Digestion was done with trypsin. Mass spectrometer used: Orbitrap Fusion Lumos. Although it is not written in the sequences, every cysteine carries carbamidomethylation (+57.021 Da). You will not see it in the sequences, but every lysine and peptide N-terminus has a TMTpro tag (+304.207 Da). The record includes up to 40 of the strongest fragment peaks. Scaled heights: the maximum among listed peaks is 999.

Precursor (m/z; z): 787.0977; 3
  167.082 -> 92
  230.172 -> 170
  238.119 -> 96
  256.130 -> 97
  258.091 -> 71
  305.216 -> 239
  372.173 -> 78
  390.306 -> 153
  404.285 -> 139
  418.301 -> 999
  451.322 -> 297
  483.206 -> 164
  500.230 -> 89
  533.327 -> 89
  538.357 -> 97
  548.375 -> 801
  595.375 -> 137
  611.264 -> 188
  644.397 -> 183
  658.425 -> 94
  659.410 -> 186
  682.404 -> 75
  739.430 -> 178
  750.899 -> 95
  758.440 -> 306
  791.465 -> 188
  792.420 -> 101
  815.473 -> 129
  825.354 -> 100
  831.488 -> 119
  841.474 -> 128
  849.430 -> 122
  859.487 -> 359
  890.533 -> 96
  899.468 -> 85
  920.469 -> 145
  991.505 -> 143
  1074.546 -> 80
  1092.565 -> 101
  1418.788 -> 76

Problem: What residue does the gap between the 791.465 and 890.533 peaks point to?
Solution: Measured gap 99.068 versus residue mass 99.068: a match to valine (V).

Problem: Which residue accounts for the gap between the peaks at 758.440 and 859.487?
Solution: The gap equals 101.047 and corresponds to threonine (T), which has a residue mass of 101.048.

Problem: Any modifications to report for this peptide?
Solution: None.

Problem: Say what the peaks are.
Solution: 418.30: b1, 548.38: y2, 859.49: b5, 758.44: b4, 451.32: y1, 305.22: cleaved tag, 611.26: internal-PPCQQ, 791.47: y4, 659.41: y3-NH3, 644.40: b3, 483.21: internal-PPCQ, 390.31: a1, 841.47: b5-H2O, 831.49: a5, 792.42: y11-H2O++, 890.53: y5, 750.90: y10++, 658.43: y3-H2O, 258.09: internal-PC

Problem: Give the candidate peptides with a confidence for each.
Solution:
1. LPENTPPCQQVDQPK | secure, 99%

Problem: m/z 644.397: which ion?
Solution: m/z 644.397 is assigned as b3, that is, the first 3 residues (LPE), charge 1+.